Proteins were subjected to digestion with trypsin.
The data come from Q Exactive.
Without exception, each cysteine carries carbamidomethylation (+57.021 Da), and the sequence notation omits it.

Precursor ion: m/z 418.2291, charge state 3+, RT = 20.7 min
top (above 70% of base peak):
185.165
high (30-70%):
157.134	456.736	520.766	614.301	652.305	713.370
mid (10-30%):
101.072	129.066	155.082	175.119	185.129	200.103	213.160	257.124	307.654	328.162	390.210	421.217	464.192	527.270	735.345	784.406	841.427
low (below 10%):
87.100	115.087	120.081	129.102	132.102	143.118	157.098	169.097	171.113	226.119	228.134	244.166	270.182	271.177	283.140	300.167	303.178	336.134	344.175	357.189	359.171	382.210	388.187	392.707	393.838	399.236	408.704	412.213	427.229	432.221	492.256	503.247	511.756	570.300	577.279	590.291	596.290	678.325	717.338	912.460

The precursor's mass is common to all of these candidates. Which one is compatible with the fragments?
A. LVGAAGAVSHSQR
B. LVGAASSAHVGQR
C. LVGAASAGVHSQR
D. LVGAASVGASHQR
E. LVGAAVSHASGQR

Choice A (LVGAAGAVSHSQR). Count of matched b and y ions: 19 for A, 11 for B, 13 for C, 13 for D and 12 for E.

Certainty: high, 99%
Labelled peaks: 185.165 is a2, 614.301 is y5, 520.766 is y11^2, 713.370 is y6, 456.736 is y9^2, 421.217 is y8^2, 841.427 is y8, 129.066 is int GA, 213.160 is b2, 527.270 is y4, 200.103 is int GAA, 175.119 is y1, 784.406 is y7, 390.210 is y3, 101.072 is Q immonium, 307.654 is y5^2, 257.124 is int GAAG, 357.189 is y6^2, 157.098 is int VG, 303.178 is y2, 492.256 is y10^2, 912.460 is y9, 129.102 is int VG-CO, 228.134 is int VGA, 392.707 is y7^2, 270.182 is b3, 570.300 is y12^2, 171.113 is int AV, 511.756 is y11-H2O^2, 143.118 is int AV-CO, 596.290 is y5-H2O, 412.213 is y8-H2O^2